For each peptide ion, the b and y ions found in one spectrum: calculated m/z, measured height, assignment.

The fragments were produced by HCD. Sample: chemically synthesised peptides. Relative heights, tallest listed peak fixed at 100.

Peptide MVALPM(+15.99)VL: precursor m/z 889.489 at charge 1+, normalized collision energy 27
mass:231.116 | h:4 | id:b(2)
mass:302.153 | h:18 | id:b(3)
mass:378.206 | h:3 | id:y(3)
mass:415.237 | h:3 | id:b(4)
mass:475.258 | h:100 | id:y(4)
mass:512.290 | h:1 | id:b(5)
mass:588.343 | h:6 | id:y(5)
mass:659.326 | h:2 | id:b(6)
mass:758.394 | h:5 | id:b(7)

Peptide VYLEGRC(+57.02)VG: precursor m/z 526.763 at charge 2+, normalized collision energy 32
mass:263.139 | h:32 | id:b(2)
mass:335.138 | h:1 | id:y(3)
mass:376.223 | h:3 | id:b(3)
mass:395.697 | h:3 | id:y(7)(2+)
mass:491.239 | h:1 | id:y(4)
mass:548.261 | h:37 | id:y(5)
mass:677.304 | h:57 | id:y(6)
mass:790.388 | h:100 | id:y(7)
mass:878.419 | h:3 | id:b(7)
mass:953.451 | h:21 | id:y(8)

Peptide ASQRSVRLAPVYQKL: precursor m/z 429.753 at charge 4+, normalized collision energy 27
mass:132.102 | h:3 | id:y(1)
mass:260.197 | h:11 | id:y(2)
mass:276.163 | h:3 | id:y(4)(2+)
mass:323.858 | h:8 | id:b(9)(3+)
mass:388.255 | h:4 | id:y(3)
mass:449.764 | h:4 | id:b(8)(2+)
mass:485.283 | h:100 | id:b(9)(2+)
mass:519.979 | h:1 | id:y(13)(3+)
mass:533.809 | h:3 | id:b(10)(2+)
mass:548.990 | h:3 | id:y(14)(3+)
mass:551.319 | h:17 | id:y(4)
mass:583.344 | h:24 | id:b(11)(2+)
mass:650.387 | h:2 | id:y(5)
mass:664.875 | h:1 | id:b(12)(2+)

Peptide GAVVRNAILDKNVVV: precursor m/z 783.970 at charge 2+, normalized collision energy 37
mass:129.066 | h:2 | id:b(2)
mass:217.155 | h:7 | id:y(2)
mass:228.134 | h:16 | id:b(3)
mass:327.203 | h:4 | id:b(4)
mass:334.696 | h:4 | id:b(7)(2+)
mass:391.238 | h:3 | id:b(8)(2+)
mass:447.780 | h:1 | id:b(9)(2+)
mass:483.304 | h:11 | id:b(5)
mass:505.293 | h:1 | id:b(10)(2+)
mass:558.361 | h:2 | id:y(5)
mass:569.341 | h:10 | id:b(11)(2+)
mass:597.347 | h:8 | id:b(6)
mass:626.362 | h:80 | id:b(12)(2+)
mass:668.384 | h:28 | id:b(7)
mass:673.388 | h:1 | id:y(6)
mass:675.896 | h:22 | id:b(13)(2+)
mass:725.430 | h:2 | id:b(14)(2+)
mass:781.468 | h:66 | id:b(8)
mass:894.552 | h:57 | id:b(9)
mass:1009.579 | h:100 | id:b(10)
mass:1137.674 | h:20 | id:b(11)
mass:1251.717 | h:6 | id:b(12)

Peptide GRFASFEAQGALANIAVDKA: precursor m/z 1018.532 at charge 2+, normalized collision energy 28
mass:214.130 | h:8 | id:b(2)
mass:218.150 | h:100 | id:y(2)
mass:333.177 | h:88 | id:y(3)
mass:432.245 | h:74 | id:y(4)
mass:503.282 | h:69 | id:y(5)
mass:519.267 | h:9 | id:b(5)
mass:526.251 | h:9 | id:b(10)(2+)
mass:561.770 | h:18 | id:b(11)(2+)
mass:616.366 | h:16 | id:y(6)
mass:618.312 | h:33 | id:b(12)(2+)
mass:653.831 | h:36 | id:b(13)(2+)
mass:666.336 | h:12 | id:b(6)
mass:710.852 | h:57 | id:b(14)(2+)
mass:730.409 | h:26 | id:y(7)
mass:767.394 | h:88 | id:b(15)(2+)
mass:795.378 | h:45 | id:b(7)
mass:801.446 | h:31 | id:y(8)
mass:802.913 | h:47 | id:b(16)(2+)
mass:838.436 | h:7 | id:y(17)(2+)
mass:852.447 | h:19 | id:b(17)(2+)
mass:866.416 | h:19 | id:b(8)
mass:909.960 | h:17 | id:b(18)(2+)
mass:914.531 | h:15 | id:y(9)
mass:974.008 | h:44 | id:b(19)(2+)
mass:994.474 | h:40 | id:b(9)
mass:1042.589 | h:22 | id:y(11)
mass:1122.533 | h:40 | id:b(11)
mass:1235.617 | h:40 | id:b(12)
mass:1241.685 | h:8 | id:y(13)
mass:1306.654 | h:47 | id:b(13)
mass:1420.697 | h:34 | id:b(14)
mass:1533.781 | h:44 | id:b(15)
mass:1604.828 | h:45 | id:y(16)
mass:1675.865 | h:19 | id:y(17)
mass:1703.886 | h:38 | id:b(17)
mass:1818.913 | h:25 | id:b(18)

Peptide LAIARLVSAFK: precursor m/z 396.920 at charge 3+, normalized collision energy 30
mass:147.113 | h:58 | id:y(1)
mass:185.128 | h:28 | id:b(2)
mass:294.181 | h:38 | id:y(2)
mass:365.218 | h:5 | id:y(3)
mass:410.756 | h:2 | id:y(7)(2+)
mass:446.274 | h:29 | id:y(8)(2+)
mass:452.250 | h:15 | id:y(4)
mass:502.816 | h:91 | id:y(9)(2+)
mass:525.351 | h:3 | id:b(5)
mass:538.335 | h:100 | id:y(10)(2+)
mass:551.319 | h:2 | id:y(5)
mass:664.403 | h:2 | id:y(6)
mass:891.541 | h:7 | id:y(8)

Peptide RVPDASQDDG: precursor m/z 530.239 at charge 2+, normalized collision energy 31
mass:191.066 | h:41 | id:y(2)
mass:256.177 | h:66 | id:b(2)
mass:270.150 | h:6 | id:b(5)(2+)
mass:306.093 | h:19 | id:y(3)
mass:313.666 | h:15 | id:b(6)(2+)
mass:353.230 | h:4 | id:b(3)
mass:377.696 | h:3 | id:b(7)(2+)
mass:434.152 | h:8 | id:y(4)
mass:435.209 | h:10 | id:b(8)(2+)
mass:468.257 | h:46 | id:b(4)
mass:492.723 | h:3 | id:b(9)(2+)
mass:539.294 | h:100 | id:b(5)
mass:626.326 | h:68 | id:b(6)
mass:754.384 | h:68 | id:b(7)
mass:804.301 | h:15 | id:y(8)
mass:869.411 | h:55 | id:b(8)

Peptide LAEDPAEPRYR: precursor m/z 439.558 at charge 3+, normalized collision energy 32
mass:175.119 | h:4 | id:y(1)
mass:185.128 | h:6 | id:b(2)
mass:296.172 | h:15 | id:y(4)(2+)
mass:396.212 | h:2 | id:y(6)(2+)
mass:444.738 | h:100 | id:y(7)(2+)
mass:502.251 | h:5 | id:y(8)(2+)
mass:566.773 | h:11 | id:y(9)(2+)
mass:591.336 | h:5 | id:y(4)
mass:602.291 | h:17 | id:y(10)(2+)

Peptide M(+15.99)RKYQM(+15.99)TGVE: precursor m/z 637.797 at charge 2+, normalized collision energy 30
mass:148.060 | h:17 | id:y(1)
mass:247.129 | h:17 | id:y(2)
mass:304.144 | h:14 | id:b(2)
mass:405.198 | h:14 | id:y(4)
mass:432.239 | h:10 | id:b(3)
mass:435.702 | h:7 | id:b(6)(2+)
mass:514.736 | h:41 | id:b(8)(2+)
mass:552.233 | h:7 | id:y(5)
mass:564.279 | h:100 | id:y(9)(2+)
mass:595.302 | h:17 | id:b(4)
mass:723.361 | h:21 | id:b(5)
mass:870.396 | h:17 | id:b(6)
mass:971.444 | h:7 | id:b(7)
mass:1028.465 | h:10 | id:b(8)

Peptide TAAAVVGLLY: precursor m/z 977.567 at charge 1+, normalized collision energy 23
mass:295.165 | h:1 | id:y(2)
mass:315.166 | h:6 | id:b(4)
mass:414.235 | h:28 | id:b(5)
mass:465.271 | h:1 | id:y(4)
mass:513.303 | h:36 | id:b(6)
mass:564.339 | h:22 | id:y(5)
mass:570.325 | h:26 | id:b(7)
mass:663.408 | h:5 | id:y(6)
mass:683.409 | h:100 | id:b(8)
mass:734.445 | h:3 | id:y(7)
mass:796.493 | h:84 | id:b(9)
mass:805.482 | h:2 | id:y(8)

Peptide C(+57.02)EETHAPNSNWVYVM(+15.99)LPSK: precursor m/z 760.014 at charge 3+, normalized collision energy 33
mass:147.113 | h:16 | id:y(1)
mass:234.145 | h:8 | id:y(2)
mass:290.081 | h:12 | id:b(2)
mass:331.198 | h:79 | id:y(3)
mass:419.123 | h:8 | id:b(3)
mass:427.228 | h:3 | id:y(7)(2+)
mass:444.282 | h:19 | id:y(4)
mass:470.185 | h:7 | id:b(8)(2+)
mass:513.701 | h:4 | id:b(9)(2+)
mass:520.171 | h:2 | id:b(4)
mass:570.722 | h:14 | id:b(10)(2+)
mass:591.317 | h:23 | id:y(5)
mass:657.230 | h:15 | id:b(5)
mass:663.762 | h:22 | id:b(11)(2+)
mass:690.385 | h:34 | id:y(6)
mass:728.267 | h:58 | id:b(6)
mass:853.449 | h:100 | id:y(7)
mass:939.362 | h:10 | id:b(8)
mass:952.517 | h:41 | id:y(8)
mass:1026.395 | h:11 | id:b(9)
mass:1140.438 | h:45 | id:b(10)
mass:1326.517 | h:4 | id:b(11)